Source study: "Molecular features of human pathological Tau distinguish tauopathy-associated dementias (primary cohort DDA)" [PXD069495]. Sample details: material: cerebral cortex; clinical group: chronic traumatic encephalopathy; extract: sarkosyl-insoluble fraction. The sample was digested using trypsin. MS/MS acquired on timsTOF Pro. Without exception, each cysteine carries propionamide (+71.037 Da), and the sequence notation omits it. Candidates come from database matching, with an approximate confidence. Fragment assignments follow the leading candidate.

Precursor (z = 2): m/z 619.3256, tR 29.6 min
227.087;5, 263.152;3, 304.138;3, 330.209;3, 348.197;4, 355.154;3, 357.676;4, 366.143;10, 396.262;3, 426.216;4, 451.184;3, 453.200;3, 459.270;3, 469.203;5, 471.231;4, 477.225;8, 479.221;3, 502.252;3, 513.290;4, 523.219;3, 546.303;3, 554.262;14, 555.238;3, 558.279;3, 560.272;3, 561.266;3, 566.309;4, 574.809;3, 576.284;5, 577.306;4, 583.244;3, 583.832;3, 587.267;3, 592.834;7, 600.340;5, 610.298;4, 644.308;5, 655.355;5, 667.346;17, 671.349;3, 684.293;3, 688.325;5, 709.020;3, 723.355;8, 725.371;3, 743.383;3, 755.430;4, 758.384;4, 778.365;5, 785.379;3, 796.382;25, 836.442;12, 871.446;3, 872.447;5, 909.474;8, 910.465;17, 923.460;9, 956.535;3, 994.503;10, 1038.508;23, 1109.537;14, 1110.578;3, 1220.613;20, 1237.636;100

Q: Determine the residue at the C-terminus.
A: Arginine, i.e. R.

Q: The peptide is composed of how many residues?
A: 10 residues in total.

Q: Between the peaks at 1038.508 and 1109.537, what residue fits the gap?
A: The interval measures 71.029 and matches alanine (A), residue mass 71.037.

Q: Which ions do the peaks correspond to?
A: 554.262 y(4), 667.346 y(5) +L, 796.382 y(6) +E, 909.474 y(7) +I, 1038.508 y(8) +E, 1109.537 y(9) +A, 778.365 y(6)-H2O

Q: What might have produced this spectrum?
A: KAEIELEYSR (almost certain, 99%)

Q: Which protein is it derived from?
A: SLIT-ROBO Rho GTPase-activating protein 3 (SRGAP3, O43295), residues 56 to 65.

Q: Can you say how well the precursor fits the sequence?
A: The m/z should be 619.3248 in theory, so the error is +1.3 ppm.